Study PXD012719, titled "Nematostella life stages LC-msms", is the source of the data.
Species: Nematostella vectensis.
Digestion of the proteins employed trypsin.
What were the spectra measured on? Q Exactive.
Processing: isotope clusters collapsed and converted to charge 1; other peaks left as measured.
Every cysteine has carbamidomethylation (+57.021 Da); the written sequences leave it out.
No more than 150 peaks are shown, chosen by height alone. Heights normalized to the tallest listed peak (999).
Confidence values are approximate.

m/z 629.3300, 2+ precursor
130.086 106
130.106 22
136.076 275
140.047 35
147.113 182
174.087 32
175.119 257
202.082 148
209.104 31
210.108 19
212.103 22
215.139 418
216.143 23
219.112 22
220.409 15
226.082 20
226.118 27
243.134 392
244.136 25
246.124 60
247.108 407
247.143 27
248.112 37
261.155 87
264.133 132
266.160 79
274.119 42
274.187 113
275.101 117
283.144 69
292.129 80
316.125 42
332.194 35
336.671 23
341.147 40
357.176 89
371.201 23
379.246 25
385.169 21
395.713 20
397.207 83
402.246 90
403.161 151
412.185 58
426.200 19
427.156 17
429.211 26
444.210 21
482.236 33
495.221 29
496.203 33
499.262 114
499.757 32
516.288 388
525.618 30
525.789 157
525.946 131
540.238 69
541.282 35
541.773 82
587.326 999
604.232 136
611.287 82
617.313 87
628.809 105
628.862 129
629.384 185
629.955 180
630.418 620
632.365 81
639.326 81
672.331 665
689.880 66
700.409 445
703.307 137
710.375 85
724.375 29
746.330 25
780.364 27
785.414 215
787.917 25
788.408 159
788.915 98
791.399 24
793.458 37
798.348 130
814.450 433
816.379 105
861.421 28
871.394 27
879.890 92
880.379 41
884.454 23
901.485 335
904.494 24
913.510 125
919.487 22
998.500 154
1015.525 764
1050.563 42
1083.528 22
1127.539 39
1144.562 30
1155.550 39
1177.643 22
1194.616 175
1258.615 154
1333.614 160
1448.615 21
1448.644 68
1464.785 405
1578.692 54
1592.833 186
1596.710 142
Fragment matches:
* 175.119 = y1
* 274.187 = y2
* 402.246 = y3
* 516.288 = y4
* 587.326 = y5
* 700.409 = y6
* 814.450 = y7
* 901.485 = y8
* 1015.525 = y9
* 1144.562 = y10
* 243.134 = b2
* 357.176 = b3
* 444.210 = b4
* 499.262 = y4-NH3
* 884.454 = y8-NH3
* 998.500 = y9-NH3
* 499.757 = y9-NH3^2
* 1127.539 = y10-NH3
* 426.200 = b4-H2O
* 540.238 = b5-H2O
* 215.139 = a2
* 174.087 = internal NS-CO
* 202.082 = internal NS
* 316.125 = internal NSN
* 429.211 = internal NSNL
* 216.143 = a2 M+1
* 244.136 = b2 M+1
Sequence: LENSNLANQVR
Chance of being right: 0.99
PTMs: none
Elemental formula: C51H88N18O19
Share of listed intensity explained: 40%
Backbone bonds with an ion: 10 of 10
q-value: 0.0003
Stretches of unproven order: none